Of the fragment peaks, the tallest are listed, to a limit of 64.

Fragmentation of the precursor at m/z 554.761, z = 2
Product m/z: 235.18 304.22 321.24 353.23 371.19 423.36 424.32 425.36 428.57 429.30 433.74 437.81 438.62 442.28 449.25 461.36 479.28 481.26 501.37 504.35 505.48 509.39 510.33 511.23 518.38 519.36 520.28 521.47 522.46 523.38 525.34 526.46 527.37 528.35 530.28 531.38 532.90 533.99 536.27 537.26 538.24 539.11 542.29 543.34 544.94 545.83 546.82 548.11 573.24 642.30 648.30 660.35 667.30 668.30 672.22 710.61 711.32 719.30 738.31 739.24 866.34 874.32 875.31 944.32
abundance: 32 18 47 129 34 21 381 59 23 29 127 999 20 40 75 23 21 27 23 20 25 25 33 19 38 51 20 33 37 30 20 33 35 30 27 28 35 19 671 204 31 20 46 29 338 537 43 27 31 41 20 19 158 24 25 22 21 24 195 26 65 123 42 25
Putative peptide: EIQAMSQC[+71.0371]K [moderate, 75%]
Measured neutral mass: 1107.507 Da
Fragment annotation: 536.27: y4 | 545.83: precursor-18^2+ | 424.32: b4-18 | 537.26: y4 M+1 | 738.31: y6 | 667.30: y5 | 353.23: b3-18 | 433.74: y7^2+ | 449.25: y3 | 866.34: y7 | 425.36: b4-18 M+1 | 321.24: y2 | 642.30: b6-18 | 442.28: b4 | 371.19: b3 | 573.24: b5 | 739.24: y6 M+1 | 944.32: b8-18 | 668.30: y5 M+1 | 660.35: b6

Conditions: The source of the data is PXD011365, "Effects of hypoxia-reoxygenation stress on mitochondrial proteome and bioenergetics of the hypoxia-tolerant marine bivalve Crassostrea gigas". Source organism: Magallana gigas. Recorded for this sample: material: gill mitochondria; extract: phosphoprotein-enriched mitochondrial proteins. Proteolysis was carried out with trypsin. Fragmentation type: CID. Fragment masses are of low resolution, good to about 0.5 m/z.